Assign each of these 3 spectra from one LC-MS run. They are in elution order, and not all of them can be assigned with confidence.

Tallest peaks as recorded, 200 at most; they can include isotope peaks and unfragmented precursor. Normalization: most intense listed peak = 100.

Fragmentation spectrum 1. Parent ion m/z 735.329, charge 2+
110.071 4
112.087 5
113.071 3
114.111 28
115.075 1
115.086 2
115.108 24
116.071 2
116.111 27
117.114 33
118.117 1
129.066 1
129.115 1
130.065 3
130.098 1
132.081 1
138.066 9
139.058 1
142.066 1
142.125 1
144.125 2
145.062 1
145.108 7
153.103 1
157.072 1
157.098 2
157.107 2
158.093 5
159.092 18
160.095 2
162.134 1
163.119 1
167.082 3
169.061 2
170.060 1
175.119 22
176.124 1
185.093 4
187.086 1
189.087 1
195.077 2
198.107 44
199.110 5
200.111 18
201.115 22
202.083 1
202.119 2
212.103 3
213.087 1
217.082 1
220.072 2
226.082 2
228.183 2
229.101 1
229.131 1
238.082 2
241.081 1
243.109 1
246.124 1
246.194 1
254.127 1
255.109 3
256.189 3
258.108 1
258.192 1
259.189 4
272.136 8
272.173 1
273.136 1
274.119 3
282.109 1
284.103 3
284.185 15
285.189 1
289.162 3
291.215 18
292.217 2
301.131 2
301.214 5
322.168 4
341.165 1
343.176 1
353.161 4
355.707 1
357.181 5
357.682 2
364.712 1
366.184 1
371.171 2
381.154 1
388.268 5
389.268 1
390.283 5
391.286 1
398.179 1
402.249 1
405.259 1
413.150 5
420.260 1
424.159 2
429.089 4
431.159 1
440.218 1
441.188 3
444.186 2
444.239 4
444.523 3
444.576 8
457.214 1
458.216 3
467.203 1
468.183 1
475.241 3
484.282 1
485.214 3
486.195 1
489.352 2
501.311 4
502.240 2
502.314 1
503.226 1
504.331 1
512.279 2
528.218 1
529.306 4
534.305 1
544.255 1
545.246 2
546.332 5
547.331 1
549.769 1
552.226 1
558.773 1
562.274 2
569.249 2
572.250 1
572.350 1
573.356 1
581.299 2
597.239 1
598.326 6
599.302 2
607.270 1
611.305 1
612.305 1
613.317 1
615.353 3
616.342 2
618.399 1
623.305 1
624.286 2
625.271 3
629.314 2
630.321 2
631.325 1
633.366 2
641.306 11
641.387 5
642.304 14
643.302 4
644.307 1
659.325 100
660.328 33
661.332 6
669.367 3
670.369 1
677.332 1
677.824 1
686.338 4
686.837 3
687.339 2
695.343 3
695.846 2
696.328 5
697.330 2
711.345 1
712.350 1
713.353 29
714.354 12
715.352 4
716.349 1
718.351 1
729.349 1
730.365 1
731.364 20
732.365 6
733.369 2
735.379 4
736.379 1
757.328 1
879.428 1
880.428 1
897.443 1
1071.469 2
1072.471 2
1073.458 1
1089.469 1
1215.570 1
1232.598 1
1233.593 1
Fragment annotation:
* 112.087 = immonium R-17
* 114.111 = reporter ion
* 115.108 = reporter ion
* 116.111 = reporter ion
* 117.114 = reporter ion
* 118.117 = reporter ion iso1
* 129.115 = immonium R
* 145.108 = cleaved tag
* 157.098 = internal PS-28
* 157.107 = y1-18
* 158.093 = y1-17
* 159.092 = immonium W
* 160.095 = immonium W iso1
* 167.082 = internal PS-18
* 175.119 = y1
* 176.124 = y1 iso1
* 185.093 = internal PS
* 213.087 = internal DP
* 229.101 = internal PM
* 246.124 = internal SW-28
* 272.136 = y2-17
* 273.136 = internal WN-28
* 274.119 = internal SW
* 289.162 = y2
* 301.131 = internal WN
* 301.214 = b1
* 353.161 = internal PSW-18
* 357.181 = b5-98(2+)
* 357.682 = b5-98(2+) iso1
* 371.171 = internal PSW
* 458.216 = y3-17
* 475.241 = y3
* 485.214 = internal PSWN
* 486.195 = internal DPSW
* 501.311 = a3
* 502.314 = a3 iso1
* 512.279 = b3-17
* 529.306 = b3
* 544.255 = y4-18
* 545.246 = y4-17
* 562.274 = y4
* 598.326 = b4-98
* 642.304 = y5-17
* 643.302 = y5-17 iso1
* 644.307 = y5-17 iso2
* 659.325 = y5
* 660.328 = y5 iso1
* 661.332 = y5 iso2
* 686.338 = p-98(2+)
* 686.837 = p-98(2+) iso1
* 687.339 = p-98(2+) iso2
* 713.353 = b5-98
* 714.354 = b5-98 iso1
* 715.352 = b5-98 iso2
* 716.349 = b5-98 iso3
* 757.328 = y6-17
* 897.443 = b7-98
* 1071.469 = y9-98
* 1072.471 = y9-98 iso1
* 1073.458 = y9-98 iso2
First choice: (itraq4)-RPMS(ph)DPSWNR 99%

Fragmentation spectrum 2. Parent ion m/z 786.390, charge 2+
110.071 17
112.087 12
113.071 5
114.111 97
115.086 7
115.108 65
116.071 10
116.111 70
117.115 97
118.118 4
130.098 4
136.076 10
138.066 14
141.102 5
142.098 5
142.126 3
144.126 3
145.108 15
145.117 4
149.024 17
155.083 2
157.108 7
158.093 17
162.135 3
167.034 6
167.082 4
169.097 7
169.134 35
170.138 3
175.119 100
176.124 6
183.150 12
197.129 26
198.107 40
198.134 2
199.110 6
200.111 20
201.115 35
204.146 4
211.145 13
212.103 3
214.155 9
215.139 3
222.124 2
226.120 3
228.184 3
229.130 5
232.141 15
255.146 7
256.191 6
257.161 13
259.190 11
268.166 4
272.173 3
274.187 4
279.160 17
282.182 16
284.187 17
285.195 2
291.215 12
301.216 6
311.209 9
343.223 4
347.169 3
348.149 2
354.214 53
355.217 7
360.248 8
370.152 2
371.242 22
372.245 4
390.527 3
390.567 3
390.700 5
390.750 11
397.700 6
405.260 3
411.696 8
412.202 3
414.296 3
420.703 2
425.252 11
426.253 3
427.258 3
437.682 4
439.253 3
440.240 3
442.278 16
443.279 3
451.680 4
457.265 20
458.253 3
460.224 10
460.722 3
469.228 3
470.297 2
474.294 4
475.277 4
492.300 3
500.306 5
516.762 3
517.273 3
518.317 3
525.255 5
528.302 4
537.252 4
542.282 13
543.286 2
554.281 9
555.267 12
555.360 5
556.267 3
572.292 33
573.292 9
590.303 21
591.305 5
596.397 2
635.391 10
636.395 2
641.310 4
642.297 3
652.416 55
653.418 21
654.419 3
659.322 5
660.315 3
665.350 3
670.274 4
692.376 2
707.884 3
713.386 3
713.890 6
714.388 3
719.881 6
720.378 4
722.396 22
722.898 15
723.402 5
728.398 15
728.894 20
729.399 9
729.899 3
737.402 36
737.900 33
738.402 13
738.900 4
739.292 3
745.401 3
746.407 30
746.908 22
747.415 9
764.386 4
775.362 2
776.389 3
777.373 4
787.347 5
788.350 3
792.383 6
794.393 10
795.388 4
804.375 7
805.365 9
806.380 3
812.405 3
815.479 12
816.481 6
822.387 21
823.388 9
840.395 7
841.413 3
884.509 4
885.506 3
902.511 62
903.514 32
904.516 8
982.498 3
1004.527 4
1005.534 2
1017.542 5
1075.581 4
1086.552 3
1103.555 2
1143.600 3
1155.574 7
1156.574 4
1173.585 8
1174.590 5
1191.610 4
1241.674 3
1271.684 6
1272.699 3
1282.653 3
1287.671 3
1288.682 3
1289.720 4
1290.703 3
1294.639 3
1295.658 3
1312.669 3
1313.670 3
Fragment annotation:
* 112.087 = immonium R-17
* 114.111 = reporter ion
* 115.108 = reporter ion
* 116.111 = reporter ion
* 117.115 = reporter ion
* 118.118 = reporter ion iso1
* 136.076 = immonium Y
* 141.102 = internal AP-28
* 145.108 = cleaved tag
* 157.108 = y1-18
* 158.093 = y1-17
* 169.097 = internal AP
* 169.134 = internal PV-28
* 170.138 = internal PV-28 iso1
* 175.119 = y1
* 176.124 = y1 iso1
* 183.150 = internal PL-28
* 197.129 = internal PV
* 198.134 = internal PV iso1
* 211.145 = internal PL
* 257.161 = y2-17
* 268.166 = internal APV
* 274.187 = y2
* 282.182 = internal PLA
* 354.214 = y3-17
* 355.217 = y3-17 iso1
* 360.248 = a2
* 371.242 = y3
* 372.245 = y3 iso1
* 411.696 = b6-98(2+)
* 412.202 = b6-98(2+) iso1
* 425.252 = y4-17
* 426.253 = y4-17 iso1
* 442.278 = y4
* 443.279 = y4 iso1
* 451.680 = b6-18(2+)
* 457.265 = b3-98
* 460.224 = b7-98(2+)
* 460.722 = b7-98(2+) iso1
* 516.762 = b8-98(2+)
* 555.360 = y5
* 572.292 = b4-98
* 573.292 = b4-98 iso1
* 635.391 = y6-17
* 636.395 = y6-17 iso1
* 652.416 = y6
* 653.418 = y6 iso1
* 654.419 = y6 iso2
* 659.322 = b5-98
* 660.315 = b5-98 iso1
* 670.274 = b4
* 737.402 = p-98(2+)
* 737.900 = p-98(2+) iso1
* 738.402 = p-98(2+) iso2
* 738.900 = p-98(2+) iso3
* 739.292 = b5-18
* 815.479 = y7
* 816.481 = y7 iso1
* 822.387 = b6-98
* 823.388 = b6-98 iso1
* 884.509 = y8-18
* 885.506 = y8-18 iso1
* 902.511 = y8
* 903.514 = y8 iso1
* 904.516 = y8 iso2
* 1017.542 = y9
* 1086.552 = y10-98
* 1103.555 = b9-98
* 1173.585 = y11-98
* 1174.590 = y11-98 iso1
First choice: (itraq4)-RSS(ph)DSYPLAPVR 60% or (itraq4)-RS(ph)SDSYPLAPVR 40%
The site of the modification is ambiguous.

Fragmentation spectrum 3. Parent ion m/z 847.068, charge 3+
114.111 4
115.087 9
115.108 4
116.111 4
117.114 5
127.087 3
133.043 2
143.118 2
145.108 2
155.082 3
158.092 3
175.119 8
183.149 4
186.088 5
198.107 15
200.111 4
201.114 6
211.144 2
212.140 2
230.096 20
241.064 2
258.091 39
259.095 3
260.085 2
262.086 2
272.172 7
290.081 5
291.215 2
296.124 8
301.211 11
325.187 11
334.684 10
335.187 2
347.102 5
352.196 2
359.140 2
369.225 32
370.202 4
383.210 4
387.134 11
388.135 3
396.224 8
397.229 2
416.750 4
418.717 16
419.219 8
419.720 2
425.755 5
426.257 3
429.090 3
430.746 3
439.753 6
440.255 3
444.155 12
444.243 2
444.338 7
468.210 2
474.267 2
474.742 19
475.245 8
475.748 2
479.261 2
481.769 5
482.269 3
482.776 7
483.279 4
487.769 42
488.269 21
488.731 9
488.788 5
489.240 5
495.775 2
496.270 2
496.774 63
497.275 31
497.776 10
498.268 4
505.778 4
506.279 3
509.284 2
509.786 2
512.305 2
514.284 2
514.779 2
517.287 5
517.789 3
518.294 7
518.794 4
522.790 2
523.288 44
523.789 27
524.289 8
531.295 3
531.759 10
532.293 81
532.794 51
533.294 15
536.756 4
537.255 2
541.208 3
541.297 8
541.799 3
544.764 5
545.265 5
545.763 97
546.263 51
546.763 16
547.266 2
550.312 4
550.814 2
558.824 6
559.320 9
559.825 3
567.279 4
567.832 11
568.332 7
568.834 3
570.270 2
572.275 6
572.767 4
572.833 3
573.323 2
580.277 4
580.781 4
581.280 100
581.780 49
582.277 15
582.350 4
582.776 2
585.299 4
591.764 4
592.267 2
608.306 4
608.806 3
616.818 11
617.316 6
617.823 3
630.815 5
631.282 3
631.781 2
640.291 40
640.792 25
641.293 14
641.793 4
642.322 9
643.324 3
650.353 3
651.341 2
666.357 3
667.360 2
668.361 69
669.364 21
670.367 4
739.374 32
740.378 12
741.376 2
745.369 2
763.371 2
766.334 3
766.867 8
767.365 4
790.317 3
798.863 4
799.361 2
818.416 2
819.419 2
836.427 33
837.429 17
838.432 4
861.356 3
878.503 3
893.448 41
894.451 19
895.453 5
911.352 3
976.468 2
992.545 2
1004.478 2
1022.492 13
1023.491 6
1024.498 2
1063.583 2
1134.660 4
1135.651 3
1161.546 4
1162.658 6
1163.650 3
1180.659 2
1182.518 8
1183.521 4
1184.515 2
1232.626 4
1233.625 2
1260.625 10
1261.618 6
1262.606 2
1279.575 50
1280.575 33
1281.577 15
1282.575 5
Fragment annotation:
* 114.111 = reporter ion
* 115.108 = reporter ion
* 116.111 = reporter ion
* 117.114 = reporter ion
* 127.087 = internal PG-28
* 133.043 = immonium C(cam)
* 145.108 = cleaved tag
* 155.082 = internal PG
* 158.092 = y1-17
* 175.119 = y1
* 183.149 = internal PL-28
* 186.088 = internal NA
* 211.144 = internal PL
* 230.096 = internal PC(cam)-28
* 258.091 = internal PC(cam)
* 259.095 = internal PC(cam) iso1
* 262.086 = internal C(cam)E-28
* 272.172 = y2
* 290.081 = internal C(cam)E
* 301.211 = b1
* 325.187 = internal PLN
* 334.684 = b6-98(2+)
* 335.187 = b6-98(2+) iso1
* 347.102 = internal C(cam)EG
* 352.196 = y3-17
* 369.225 = y3
* 383.210 = b7-98(2+)
* 387.134 = internal PC(cam)E
* 388.135 = internal PC(cam)E iso1
* 396.224 = internal PLNA
* 397.229 = internal PLNA iso1
* 418.717 = y8(2+)
* 419.219 = y8(2+) iso1
* 419.720 = y8(2+) iso2
* 439.753 = b8-98(2+)
* 440.255 = b8-98(2+) iso1
* 444.155 = internal PC(cam)EG
* 468.210 = internal PPGSE
* 496.774 = b9-98(2+)
* 497.275 = b9-98(2+) iso1
* 497.776 = b9-98(2+) iso2
* 498.268 = y4
* 512.305 = b4
* 532.293 = b10-98(2+)
* 532.794 = b10-98(2+) iso1
* 533.294 = b10-98(2+) iso2
* 536.756 = b9-18(2+)
* 537.255 = b9-18(2+) iso1
* 541.208 = internal PC(cam)EGP
* 545.763 = b9(2+)
* 546.263 = b9(2+) iso1
* 546.763 = b9(2+) iso2
* 547.266 = b9(2+) iso3
* 572.275 = b10-18(2+)
* 572.767 = b10-17(2+)
* 581.280 = b10(2+)
* 581.780 = b10(2+) iso1
* 582.277 = b10(2+) iso2
* 582.776 = b10(2+) iso3
* 585.299 = y5
* 591.764 = y11(2+)
* 592.267 = y11(2+) iso1
* 630.815 = b11(2+)
* 631.282 = y12-18(2+)
* 631.781 = y12-18(2+) iso1
* 640.291 = y12(2+)
* 640.792 = y12(2+) iso1
* 641.293 = y12(2+) iso2
* 641.793 = y12(2+) iso3
* 642.322 = y6
* 643.324 = y6 iso1
* 668.361 = b6-98
* 669.364 = b6-98 iso1
* 670.367 = b6-98 iso2
* 739.374 = y7
* 740.378 = y7 iso1
* 741.376 = y7 iso2
* 766.334 = b6
* 818.416 = y8-18
* 819.419 = y8-18 iso1
* 836.427 = y8
* 837.429 = y8 iso1
* 838.432 = y8 iso2
* 878.503 = b8-98
* 893.448 = y9
* 894.451 = y9 iso1
* 895.453 = y9 iso2
* 976.468 = b8
* 992.545 = b9-98
* 1004.478 = y10-18
* 1022.492 = y10
* 1023.491 = y10 iso1
* 1024.498 = y10 iso2
* 1063.583 = b10-98
* 1161.546 = b10
* 1182.518 = y11
* 1183.521 = y11 iso1
* 1184.515 = y11 iso2
* 1232.626 = a11
* 1233.625 = a11 iso1
* 1260.625 = b11
* 1261.618 = b11 iso1
* 1262.606 = b11 iso2
* 1279.575 = y12
* 1280.575 = y12 iso1
* 1281.577 = y12 iso2
* 1282.575 = y12 iso3
First choice: (itraq4)-RPGGSS(ph)PLNAVPC(cam)EGPPGSEPPR 75% or (itraq4)-RPGGS(ph)SPLNAVPC(cam)EGPPGSEPPR 25%
The site of the modification is ambiguous.

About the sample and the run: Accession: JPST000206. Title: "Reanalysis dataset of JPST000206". Organism of origin: Homo sapiens. Quantitative phosphoproteomics comparing a metastatic clone of the colorectal cancer cell line HCT116 with its non-metastatic parent clone. Conditions of this sample: strain: HCT116; material: cells; extract: IMAC phosphopeptide enrichment; itraq mix: metastatic clone (116, 117) and non-metastatic parent clone (114, 115). The proteins underwent trypsin digestion. Measurements were performed with LTQ Orbitrap Velos as the instrument.